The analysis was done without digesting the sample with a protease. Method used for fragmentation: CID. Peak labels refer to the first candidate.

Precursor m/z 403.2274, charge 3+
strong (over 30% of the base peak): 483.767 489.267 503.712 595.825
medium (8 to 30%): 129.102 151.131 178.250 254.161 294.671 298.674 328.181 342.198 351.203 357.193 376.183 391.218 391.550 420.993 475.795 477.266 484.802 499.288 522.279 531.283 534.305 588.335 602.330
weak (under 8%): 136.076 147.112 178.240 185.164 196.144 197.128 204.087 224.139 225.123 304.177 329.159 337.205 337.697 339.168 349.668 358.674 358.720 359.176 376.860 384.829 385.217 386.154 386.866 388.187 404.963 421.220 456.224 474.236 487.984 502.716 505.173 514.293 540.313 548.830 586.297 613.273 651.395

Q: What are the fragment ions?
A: 147.112 (y(1)) | 376.183 (y(3)) | 489.267 (y(4)) | 588.335 (y(5)) | 294.671 (y(5)^2+) | 358.720 (y(6)^2+) | 483.767 (y(8)^2+) | 540.313 (y(9)^2+) | 531.283 (b(9)^2+) | 129.102 (y(1)-H2O) | 224.139 (b(2)-H2O) | 225.123 (b(2)-NH3) | 388.187 (b(3)-NH3) | 474.236 (b(4)-H2O) | 602.330 (b(5)-H2O) | 351.203 (b(6)-H2O^2+) | 522.279 (b(9)-H2O^2+) | 136.076 (imm. Y)

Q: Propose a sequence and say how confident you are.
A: QLYSKVINDK (99%)

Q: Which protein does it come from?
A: 26S proteasome non-ATPase regulatory subunit 1 (PSMD1, Q99460), residues 711 to 720.

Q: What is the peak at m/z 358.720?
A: The ion at m/z 358.720 is y(6)^2+, corresponding to the last 6 residues (KVINDK), charge 2+.

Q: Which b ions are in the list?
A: b9.

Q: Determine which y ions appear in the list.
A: y1, y3, y4, y5, y6, y8 and y9.